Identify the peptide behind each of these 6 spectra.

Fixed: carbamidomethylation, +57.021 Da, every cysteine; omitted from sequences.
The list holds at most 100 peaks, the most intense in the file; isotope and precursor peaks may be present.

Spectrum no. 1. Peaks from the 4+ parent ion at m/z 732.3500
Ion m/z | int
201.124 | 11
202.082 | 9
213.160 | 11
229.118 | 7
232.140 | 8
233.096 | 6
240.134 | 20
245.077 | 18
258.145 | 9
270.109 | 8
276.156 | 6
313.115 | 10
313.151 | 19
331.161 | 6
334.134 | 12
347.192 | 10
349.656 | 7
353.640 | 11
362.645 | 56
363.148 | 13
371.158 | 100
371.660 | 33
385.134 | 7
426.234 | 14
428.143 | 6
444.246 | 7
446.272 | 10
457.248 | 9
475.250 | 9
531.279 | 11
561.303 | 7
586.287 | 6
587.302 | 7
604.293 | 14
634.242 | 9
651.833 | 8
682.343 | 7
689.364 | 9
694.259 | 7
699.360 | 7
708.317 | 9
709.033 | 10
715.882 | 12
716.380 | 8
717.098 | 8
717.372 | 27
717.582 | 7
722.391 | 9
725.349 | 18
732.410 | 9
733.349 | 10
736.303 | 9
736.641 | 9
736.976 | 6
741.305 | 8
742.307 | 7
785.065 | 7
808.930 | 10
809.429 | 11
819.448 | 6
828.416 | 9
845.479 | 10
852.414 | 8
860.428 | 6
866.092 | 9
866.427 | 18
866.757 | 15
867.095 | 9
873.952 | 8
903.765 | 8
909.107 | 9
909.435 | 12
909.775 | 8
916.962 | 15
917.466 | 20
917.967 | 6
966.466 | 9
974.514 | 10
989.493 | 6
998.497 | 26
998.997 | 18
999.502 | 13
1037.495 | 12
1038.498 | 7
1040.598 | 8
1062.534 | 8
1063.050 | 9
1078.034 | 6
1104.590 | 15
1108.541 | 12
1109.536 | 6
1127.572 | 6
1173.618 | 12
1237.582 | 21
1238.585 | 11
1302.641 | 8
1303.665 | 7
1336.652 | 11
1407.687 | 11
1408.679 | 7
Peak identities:
- 717.372: y6
- 998.497: y17 2+
- 917.466: y16 2+ 13C
- 998.997: y17 2+ 13C
- 866.427: y22 3+ 13C
- 866.757: y22 3+ 13C2
- 916.962: y16 2+
- 604.293: y5
- 999.502: y17 2+ 13C2
- 715.882: y12 2+
- 1173.618: y10
- 909.435: y23 3+ 13C
- 809.429: y14 2+ 13C
- 808.930: y14 2+
- 845.479: y7
- 313.115: b3-H2O
- 347.192: y3
- 974.514: y8
- 909.107: y23 3+
- 258.145: y2-H2O
- 866.092: y22 3+
- 202.082: b2
- 457.248: y4-H2O
- 867.095: y22 3+ 13C3
- 475.250: y4
- 909.775: y23 3+ 13C2
- 716.380: y12 2+ 13C
- 651.833: y11 2+
- 1062.534: y18 2+
- 1302.641: y11
- 587.302: y10 2+
- 444.246: int. ESVK
- 699.360: y6-H2O
- 989.493: y17-H2O 2+
- 428.143: b4-H2O
- 917.967: y16 2+ 13C2
- 276.156: y2
- 586.287: y5-H2O
Ranking:
1. (carb)-GTEDEVEKYSESVKEAQEKLEQAEK (prob. 0.99)

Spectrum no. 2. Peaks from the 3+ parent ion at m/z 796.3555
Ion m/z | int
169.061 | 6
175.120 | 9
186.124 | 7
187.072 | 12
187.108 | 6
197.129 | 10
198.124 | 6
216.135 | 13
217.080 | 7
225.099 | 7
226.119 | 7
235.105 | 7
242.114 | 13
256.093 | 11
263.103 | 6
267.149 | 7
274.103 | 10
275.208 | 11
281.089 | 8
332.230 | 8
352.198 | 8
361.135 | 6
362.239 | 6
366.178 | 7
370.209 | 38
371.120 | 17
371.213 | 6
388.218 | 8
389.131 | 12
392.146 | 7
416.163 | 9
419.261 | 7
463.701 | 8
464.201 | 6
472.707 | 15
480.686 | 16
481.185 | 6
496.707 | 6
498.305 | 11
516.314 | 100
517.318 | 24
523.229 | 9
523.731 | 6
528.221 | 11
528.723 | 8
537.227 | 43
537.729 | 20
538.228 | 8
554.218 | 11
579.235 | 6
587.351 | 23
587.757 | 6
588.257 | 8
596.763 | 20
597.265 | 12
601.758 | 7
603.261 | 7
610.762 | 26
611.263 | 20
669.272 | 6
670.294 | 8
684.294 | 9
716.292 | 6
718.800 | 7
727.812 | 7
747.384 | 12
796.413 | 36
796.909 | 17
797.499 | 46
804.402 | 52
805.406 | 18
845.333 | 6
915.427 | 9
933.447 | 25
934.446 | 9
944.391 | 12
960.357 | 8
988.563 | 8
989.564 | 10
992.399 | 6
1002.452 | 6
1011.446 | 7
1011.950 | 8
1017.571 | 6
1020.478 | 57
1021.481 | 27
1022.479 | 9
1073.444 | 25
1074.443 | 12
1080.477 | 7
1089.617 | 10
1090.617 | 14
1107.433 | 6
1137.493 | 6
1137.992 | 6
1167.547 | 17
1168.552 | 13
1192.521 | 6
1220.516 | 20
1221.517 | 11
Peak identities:
- 516.314: y5
- 1020.478: y10
- 804.402: y8
- 537.227: b8 2+
- 370.209: int. PGSK
- 1021.481: y10 13C
- 610.762: b9 2+
- 933.447: y9
- 1073.444: b8
- 517.318: y5 13C
- 587.351: y6
- 537.729: b8 2+ 13C
- 1220.516: b9
- 611.263: b9 2+ 13C
- 805.406: y8 13C
- 1167.547: y11
- 472.707: b7 2+
- 1168.552: y11 13C
- 242.114: int. PGS
- 216.135: int. SK
- 747.384: y7
- 187.072: int. EG
- 1074.443: b8 13C
- 498.305: y5-H2O
- 275.208: y2
- 1221.517: b9 13C
- 528.221: b8-H2O 2+
- 256.093: int. SEG-H2O
- 274.103: int. SEG
- 934.446: y9 13C
- 684.294: b10 2+
- 1022.479: y10 13C2
- 915.427: y9-H2O
- 463.701: b7-H2O 2+
- 1011.950: y17 2+ 13C
- 528.723: b8-H2O 2+ 13C
- 538.228: b8 2+ 13C2
- 419.261: y4
- 718.800: b11-H2O 2+
- 392.146: int. FDE
- 366.178: b3
- 601.758: b9-H2O 2+
- 1011.446: y17 2+
- 727.812: b11 2+
- 226.119: int. APG
- 217.080: int. SE
- 362.239: y3
- 1137.992: y19 2+ 13C
- 169.061: int. EG-H2O
- 198.124: int. SK-H2O
- 1192.521: a9
- 263.103: int. FD
- 371.213: int. PGSK 13C
- 1137.493: y19 2+
- 579.235: int. CRFD
- 464.201: b7-H2O 2+ 13C
Ranking:
1. IN(deam)HCRFDEFFSEGCAPGSKK (prob. 0.99)

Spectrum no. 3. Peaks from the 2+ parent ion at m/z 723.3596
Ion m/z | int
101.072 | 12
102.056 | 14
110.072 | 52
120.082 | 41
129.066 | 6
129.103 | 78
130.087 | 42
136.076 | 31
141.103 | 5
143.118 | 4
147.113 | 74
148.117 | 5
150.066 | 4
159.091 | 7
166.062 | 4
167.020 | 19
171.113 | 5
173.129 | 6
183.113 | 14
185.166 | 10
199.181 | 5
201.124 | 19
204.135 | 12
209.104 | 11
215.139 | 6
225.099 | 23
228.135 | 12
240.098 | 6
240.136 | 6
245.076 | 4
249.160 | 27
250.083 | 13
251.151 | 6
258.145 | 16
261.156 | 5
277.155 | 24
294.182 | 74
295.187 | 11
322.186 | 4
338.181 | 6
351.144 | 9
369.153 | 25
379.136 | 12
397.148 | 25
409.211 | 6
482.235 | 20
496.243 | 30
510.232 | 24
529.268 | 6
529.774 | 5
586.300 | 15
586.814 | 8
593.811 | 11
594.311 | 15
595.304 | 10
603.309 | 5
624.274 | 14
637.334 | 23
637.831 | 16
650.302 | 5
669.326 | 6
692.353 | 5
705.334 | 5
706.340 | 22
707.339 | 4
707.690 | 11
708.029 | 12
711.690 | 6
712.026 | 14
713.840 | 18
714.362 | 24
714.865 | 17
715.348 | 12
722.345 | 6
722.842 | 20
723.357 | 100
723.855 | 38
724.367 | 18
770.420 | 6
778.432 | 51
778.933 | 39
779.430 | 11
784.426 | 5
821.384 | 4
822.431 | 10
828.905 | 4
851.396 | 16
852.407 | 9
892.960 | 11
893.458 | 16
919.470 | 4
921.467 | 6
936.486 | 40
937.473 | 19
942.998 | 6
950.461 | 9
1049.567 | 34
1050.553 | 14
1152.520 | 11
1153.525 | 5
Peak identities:
- 723.357: precursor 2+
- 129.103: y1-H2O
- 147.113: y1
- 294.182: y2
- 110.072: immonium H
- 130.087: y1-NH3
- 120.082: immonium F
- 936.486: y8
- 723.855: precursor 2+ 13C
- 1049.567: y9
- 496.243: y4
- 397.148: b4
- 369.153: a4
- 714.362: precursor-H2O 2+
- 510.232: b5
- 277.155: y2-NH3
- 225.099: int. SH
- 637.334: y11 2+
- 706.340: y6-NH3
- 482.235: a5
- 714.865: precursor-H2O 2+ 13C
- 851.396: b8
- 637.831: y11 2+ 13C
- 594.311: y10 2+ 13C
- 624.274: b6
- 101.072: immonium Q
- 228.135: int. LN
- 379.136: b4-H2O
- 1152.520: b11
- 295.187: y2 13C
- 593.811: y10 2+
- 822.431: y7
- 595.304: y5
- 950.461: b9
- 409.211: y3
- 338.181: int. SHL
- 251.151: int. HL
- 1153.525: b11 13C
- 705.334: b7-H2O
- 650.302: b12 2+
- 148.117: y1 13C
- 919.470: y8-NH3
- 707.339: y6-NH3 13C
Ranking:
1. GDSHLNVQVSN(deam)FK (prob. 0.99)

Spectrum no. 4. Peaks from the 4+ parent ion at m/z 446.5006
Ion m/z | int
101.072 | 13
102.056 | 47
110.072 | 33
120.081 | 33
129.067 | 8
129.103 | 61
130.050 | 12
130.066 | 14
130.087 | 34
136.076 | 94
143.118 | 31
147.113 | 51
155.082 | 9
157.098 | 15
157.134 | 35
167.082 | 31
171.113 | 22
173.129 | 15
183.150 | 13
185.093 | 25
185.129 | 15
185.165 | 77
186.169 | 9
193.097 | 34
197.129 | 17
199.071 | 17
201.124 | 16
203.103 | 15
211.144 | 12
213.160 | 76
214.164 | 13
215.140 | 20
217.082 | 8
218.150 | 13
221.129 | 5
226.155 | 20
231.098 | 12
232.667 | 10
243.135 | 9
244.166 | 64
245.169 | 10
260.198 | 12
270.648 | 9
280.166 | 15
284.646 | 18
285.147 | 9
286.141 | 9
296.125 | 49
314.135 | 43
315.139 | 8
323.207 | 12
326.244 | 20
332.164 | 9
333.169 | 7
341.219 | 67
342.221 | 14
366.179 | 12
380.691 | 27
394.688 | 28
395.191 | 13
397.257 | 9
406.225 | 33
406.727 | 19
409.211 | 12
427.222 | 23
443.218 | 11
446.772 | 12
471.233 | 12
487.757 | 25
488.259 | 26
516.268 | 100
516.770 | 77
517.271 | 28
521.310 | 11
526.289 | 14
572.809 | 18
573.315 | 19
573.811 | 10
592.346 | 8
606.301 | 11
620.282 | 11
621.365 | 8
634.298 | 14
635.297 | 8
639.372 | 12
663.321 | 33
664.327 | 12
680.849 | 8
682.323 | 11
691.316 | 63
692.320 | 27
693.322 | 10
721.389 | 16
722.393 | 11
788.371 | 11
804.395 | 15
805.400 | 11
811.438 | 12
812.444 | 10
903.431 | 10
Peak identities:
- 516.268: y10 2+
- 136.076: immonium Y
- 185.165: a2
- 516.770: y10 2+ 13C
- 213.160: b2
- 341.219: y3
- 244.166: y2
- 129.103: y1-H2O
- 147.113: y1
- 296.125: int. PSE-H2O
- 102.056: immonium E
- 314.135: int. PSE
- 130.087: y1-NH3
- 406.225: y8 2+
- 517.271: y10 2+ 13C2
- 488.259: y9 2+ 13C
- 487.757: y9 2+
- 427.222: int. IPSE
- 171.113: y3 2+
- 326.244: b3
- 226.155: y2-H2O
- 406.727: y8 2+ 13C
- 573.315: y11 2+ 13C
- 572.809: y11 2+
- 342.221: y3 13C
- 214.164: b2 13C
- 639.372: b6
- 811.438: y8
- 323.207: y3-H2O
- 812.444: y8 13C
- 245.169: y2 13C
- 186.169: a2 13C
- 680.849: y13 2+
- 315.139: int. PSE 13C
- 621.365: b6-H2O
Ranking:
1. LVIPSELGYGERGAPPK (prob. 0.99)

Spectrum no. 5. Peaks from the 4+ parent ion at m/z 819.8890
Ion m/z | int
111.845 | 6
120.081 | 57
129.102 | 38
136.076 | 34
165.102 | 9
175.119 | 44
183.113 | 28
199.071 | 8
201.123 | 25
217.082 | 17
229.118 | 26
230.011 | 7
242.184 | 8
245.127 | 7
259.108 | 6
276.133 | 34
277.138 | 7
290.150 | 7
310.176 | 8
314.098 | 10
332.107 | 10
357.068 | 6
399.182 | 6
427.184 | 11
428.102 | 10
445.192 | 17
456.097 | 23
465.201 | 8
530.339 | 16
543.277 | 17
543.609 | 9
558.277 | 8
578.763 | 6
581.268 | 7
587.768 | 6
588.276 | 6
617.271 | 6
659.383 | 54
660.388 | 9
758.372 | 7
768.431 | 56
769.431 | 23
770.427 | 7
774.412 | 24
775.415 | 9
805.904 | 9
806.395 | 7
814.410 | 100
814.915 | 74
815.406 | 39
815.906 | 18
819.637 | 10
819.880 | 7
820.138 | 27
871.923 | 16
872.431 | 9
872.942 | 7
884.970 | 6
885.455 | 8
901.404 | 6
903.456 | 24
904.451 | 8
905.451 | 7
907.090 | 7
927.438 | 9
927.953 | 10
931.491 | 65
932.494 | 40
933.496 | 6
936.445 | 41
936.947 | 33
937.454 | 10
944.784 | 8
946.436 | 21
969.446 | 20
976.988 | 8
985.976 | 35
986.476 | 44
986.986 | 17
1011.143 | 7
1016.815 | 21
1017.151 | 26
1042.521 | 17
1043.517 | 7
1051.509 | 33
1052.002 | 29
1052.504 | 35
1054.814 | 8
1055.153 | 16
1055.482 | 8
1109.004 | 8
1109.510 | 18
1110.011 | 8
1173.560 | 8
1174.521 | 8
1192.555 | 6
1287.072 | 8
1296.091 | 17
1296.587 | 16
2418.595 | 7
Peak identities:
- 814.410: y12 2+
- 814.915: y12 2+ 13C
- 659.383: y5
- 175.119: y1
- 986.476: y15 2+ 13C
- 936.445: y14 2+
- 1052.504: y16 2+ 13C2
- 985.976: y15 2+
- 136.076: immonium Y
- 1051.509: y16 2+
- 936.947: y14 2+ 13C
- 1052.002: y16 2+ 13C
- 229.118: b2
- 201.123: a2
- 774.412: y6
- 903.456: y7
- 1109.510: y17 2+ 13C
- 543.277: y12 3+
- 986.986: y15 2+ 13C2
- 217.082: int. SE
- 445.192: b4
- 530.339: y4
- 871.923: y13 2+
- 1055.153: y25 3+ 13C
- 427.184: b4-H2O
- 314.098: int. DSE-H2O
- 937.454: y14 2+ 13C2
- 819.637: precursor 4+
- 332.107: int. DSE
- 660.388: y5 13C
- 775.415: y6 13C
- 805.904: y12-NH3 2+
- 872.431: y13 2+ 13C
- 543.609: y12 3+ 13C
- 927.438: y14-H2O 2+
- 1287.072: y20-NH3 2+
- 885.455: y7-H2O
- 1109.004: y17 2+
- 1110.011: y17 2+ 13C2
- 242.184: int. LK
- 199.071: int. SE-H2O
- 558.277: b5
- 1055.482: y25 3+ 13C2
- 1054.814: y25 3+
- 1174.521: b10
- 976.988: y15-H2O 2+
- 578.763: b10-H2O 2+
- 588.276: b10 2+ 13C
- 587.768: b10 2+
Ranking:
1. LDSELKNMQDMVEDYRNKYEDEINKR via the M+1 peak (prob. 0.90)

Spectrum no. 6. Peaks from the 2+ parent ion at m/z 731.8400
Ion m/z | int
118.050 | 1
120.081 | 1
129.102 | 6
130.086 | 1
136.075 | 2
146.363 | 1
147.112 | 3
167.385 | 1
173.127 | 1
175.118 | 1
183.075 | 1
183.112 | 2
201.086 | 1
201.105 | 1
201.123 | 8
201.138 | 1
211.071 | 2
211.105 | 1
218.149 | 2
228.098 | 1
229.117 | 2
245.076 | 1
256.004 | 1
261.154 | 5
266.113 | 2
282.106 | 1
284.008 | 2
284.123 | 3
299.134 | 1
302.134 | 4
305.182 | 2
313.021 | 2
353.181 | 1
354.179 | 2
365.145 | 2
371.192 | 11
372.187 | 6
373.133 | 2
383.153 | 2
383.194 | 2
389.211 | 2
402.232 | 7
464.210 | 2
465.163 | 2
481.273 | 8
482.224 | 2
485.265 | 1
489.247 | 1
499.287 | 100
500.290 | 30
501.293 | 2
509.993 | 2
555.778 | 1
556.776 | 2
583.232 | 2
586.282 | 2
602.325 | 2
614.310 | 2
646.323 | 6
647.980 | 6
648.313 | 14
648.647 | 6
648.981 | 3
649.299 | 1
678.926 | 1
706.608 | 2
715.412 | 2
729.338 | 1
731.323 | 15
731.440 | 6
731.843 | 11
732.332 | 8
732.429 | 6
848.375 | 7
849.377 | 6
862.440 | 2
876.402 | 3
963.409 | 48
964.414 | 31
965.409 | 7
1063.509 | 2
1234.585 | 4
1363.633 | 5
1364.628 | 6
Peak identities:
- 499.287: y5
- 500.290: y5 13C
- 201.123: y2-NH3
- 481.273: y5-H2O
- 402.232: y4
- 129.102: y1-H2O
- 1364.628: y13 13C
- 1363.633: y13
- 1234.585: y12
- 302.134: int. EAT
- 284.123: int. EAT-H2O
- 147.112: y1
- 876.402: y8
- 614.310: y6
- 383.153: b4-H2O
- 305.182: y3
- 501.293: y5 13C2
- 218.149: y2
- 211.071: b2-H2O
- 482.224: y9 2+
- 465.163: int. SFDD
- 729.338: y7
- 353.181: int. PPSA
- 201.086: a2
- 282.106: b3-H2O
- 120.081: immonium F
- 130.086: y1-NH3
Ranking:
1. (ac)-GEATVSFDDPPSAK (prob. 0.99)

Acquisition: The sample was prepared from Homo sapiens. The digest was prepared with trypsin. Fragmentation | HCD.